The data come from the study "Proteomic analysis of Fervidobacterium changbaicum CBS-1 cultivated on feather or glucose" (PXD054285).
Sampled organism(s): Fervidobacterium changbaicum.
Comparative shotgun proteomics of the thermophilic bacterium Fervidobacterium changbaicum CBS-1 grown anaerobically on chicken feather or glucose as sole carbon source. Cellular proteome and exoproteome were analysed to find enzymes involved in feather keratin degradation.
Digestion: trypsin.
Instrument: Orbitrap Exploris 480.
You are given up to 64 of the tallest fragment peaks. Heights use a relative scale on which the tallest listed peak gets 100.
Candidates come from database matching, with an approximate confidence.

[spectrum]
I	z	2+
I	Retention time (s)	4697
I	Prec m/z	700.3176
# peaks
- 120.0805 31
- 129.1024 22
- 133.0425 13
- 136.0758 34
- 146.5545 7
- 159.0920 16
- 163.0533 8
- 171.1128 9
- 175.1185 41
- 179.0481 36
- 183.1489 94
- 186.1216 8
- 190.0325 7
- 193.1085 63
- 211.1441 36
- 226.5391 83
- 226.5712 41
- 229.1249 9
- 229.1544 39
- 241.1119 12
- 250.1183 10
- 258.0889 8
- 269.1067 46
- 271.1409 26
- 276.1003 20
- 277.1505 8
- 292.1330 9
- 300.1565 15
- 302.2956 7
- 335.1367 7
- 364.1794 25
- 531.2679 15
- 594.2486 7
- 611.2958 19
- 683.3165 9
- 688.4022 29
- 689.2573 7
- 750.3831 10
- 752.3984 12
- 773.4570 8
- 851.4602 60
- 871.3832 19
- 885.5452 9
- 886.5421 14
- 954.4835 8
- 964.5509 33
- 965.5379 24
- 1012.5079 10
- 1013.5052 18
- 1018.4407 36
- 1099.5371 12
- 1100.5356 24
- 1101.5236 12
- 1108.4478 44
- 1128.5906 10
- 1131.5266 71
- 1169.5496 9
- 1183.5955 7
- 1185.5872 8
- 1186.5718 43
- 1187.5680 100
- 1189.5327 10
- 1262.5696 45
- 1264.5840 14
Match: HMLFMEWYSR (99%)
Modifications: none
Formula: C65H90N16O15S2
Monoisotopic mass: 1398.6213 Da
Bond coverage: 6 of 9
Measured neutral mass: 1398.621 Da
Residues the ladder does not order: M5-E6, W7-S9
Identified fragments:
  175.1185 y1
  611.2958 y4
  871.3832 y6
  1018.4407 y7
  1131.5266 y8
  1262.5696 y9
  269.1067 b2
  364.1794 b3-18
  241.1119 a2
  120.0805 F immonium
  136.0758 Y immonium
  159.0920 W immonium